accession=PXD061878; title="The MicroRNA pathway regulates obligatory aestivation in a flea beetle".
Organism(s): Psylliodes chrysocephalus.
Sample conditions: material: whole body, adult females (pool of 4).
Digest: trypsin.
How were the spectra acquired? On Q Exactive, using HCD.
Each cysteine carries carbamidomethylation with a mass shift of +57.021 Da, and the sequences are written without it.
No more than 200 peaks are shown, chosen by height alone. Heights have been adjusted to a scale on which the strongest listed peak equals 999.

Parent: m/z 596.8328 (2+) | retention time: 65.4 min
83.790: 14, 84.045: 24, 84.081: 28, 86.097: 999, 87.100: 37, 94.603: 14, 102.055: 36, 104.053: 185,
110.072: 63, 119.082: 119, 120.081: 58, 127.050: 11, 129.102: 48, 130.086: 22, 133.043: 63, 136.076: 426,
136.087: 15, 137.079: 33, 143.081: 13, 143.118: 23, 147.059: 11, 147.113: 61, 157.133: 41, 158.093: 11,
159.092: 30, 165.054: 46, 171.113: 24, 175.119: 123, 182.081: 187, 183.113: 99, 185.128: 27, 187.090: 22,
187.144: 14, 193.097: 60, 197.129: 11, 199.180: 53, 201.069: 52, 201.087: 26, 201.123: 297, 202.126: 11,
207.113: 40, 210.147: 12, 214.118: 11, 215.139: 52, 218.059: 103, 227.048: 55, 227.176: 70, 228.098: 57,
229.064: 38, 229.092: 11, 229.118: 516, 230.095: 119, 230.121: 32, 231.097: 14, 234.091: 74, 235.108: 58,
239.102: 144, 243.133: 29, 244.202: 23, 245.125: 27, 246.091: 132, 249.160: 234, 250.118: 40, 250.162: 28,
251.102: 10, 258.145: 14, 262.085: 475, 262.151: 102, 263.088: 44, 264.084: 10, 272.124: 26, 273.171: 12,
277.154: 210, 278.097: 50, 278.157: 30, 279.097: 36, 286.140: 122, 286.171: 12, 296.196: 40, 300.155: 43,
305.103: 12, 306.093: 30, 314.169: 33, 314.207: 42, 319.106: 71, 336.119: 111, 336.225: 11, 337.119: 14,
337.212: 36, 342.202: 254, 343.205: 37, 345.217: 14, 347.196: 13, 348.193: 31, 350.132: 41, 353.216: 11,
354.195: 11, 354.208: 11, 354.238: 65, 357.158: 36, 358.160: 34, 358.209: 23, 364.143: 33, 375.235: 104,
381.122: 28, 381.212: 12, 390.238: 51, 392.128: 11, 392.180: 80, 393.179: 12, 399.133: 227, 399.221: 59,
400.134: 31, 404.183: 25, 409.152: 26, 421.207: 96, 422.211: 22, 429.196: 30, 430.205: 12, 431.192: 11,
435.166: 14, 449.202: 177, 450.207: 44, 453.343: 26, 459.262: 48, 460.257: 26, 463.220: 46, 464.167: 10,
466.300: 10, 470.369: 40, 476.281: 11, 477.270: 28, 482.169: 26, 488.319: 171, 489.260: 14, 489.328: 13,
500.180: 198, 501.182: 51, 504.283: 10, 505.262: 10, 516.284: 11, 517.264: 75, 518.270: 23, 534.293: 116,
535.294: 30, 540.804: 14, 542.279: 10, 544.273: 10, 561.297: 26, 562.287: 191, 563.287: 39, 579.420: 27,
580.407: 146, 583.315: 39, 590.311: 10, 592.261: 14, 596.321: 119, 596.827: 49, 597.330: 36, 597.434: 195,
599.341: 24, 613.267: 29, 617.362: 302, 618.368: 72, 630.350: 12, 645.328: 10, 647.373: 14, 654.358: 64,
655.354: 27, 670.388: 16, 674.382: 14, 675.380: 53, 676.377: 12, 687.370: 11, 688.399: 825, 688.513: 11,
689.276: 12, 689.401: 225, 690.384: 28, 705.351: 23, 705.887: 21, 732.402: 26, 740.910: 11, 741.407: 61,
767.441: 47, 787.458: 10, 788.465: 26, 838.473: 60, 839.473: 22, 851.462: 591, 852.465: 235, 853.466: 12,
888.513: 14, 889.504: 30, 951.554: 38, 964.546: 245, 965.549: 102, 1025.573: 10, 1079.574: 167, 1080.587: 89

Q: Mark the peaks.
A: y1 +R at 175.119, y2 +S at 262.151, y3 +L at 375.235, y4 +L at 488.319, y5 +E at 617.362, y6 +A at 688.399, y7 +Y at 851.462, y8 +L at 964.546, y9 +D at 1079.574, b2 +LD at 229.118, b3 +L at 342.202, b4 +Y at 505.262, b6 +AE at 705.351, y1-NH3 at 158.093, y2-NH3 at 245.125, y3-NH3 at 358.209, y6-H2O at 670.388, a2 at 201.123, a3 at 314.207, a4 at 477.270, int LL-CO at 199.180, int AE at 201.087, int YA-CO at 207.113, int EL-CO at 215.139, int LL at 227.176, int YA at 235.108, int EL at 243.133, int LY-CO at 249.160, int LY at 277.154, int AEL at 314.169, int LYA at 348.193, int DLY at 392.180, int DLYA at 463.220, E-H2O immonium at 84.045, L/I immonium at 86.097, E immonium at 102.055, Y immonium at 136.076, L/I immonium+i at 87.100, Y immonium+i at 137.079, a2+i at 202.126, b2+i at 230.121, int LY-CO+i at 250.162, int LY+i at 278.157, b3+i at 343.205, y5+i at 618.368, y6+i at 689.401, y7+i at 852.465, y7+2i at 853.466, y8+i at 965.549, y9+i at 1080.587

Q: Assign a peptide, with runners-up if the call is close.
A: LDLYAELLSR
Probability correct: 0.99
Competing matches: nothing close

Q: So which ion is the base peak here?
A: m/z 86.097 is due to L/I immonium, that is, the immonium ion of leucine or isoleucine.

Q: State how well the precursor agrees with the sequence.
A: m/z (calc) = 596.8322; error = +0.9 ppm.

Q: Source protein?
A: Beta-ureidopropionase (PSYICH_LOCUS4799, A0A9P0G6J3), residues 361 to 370.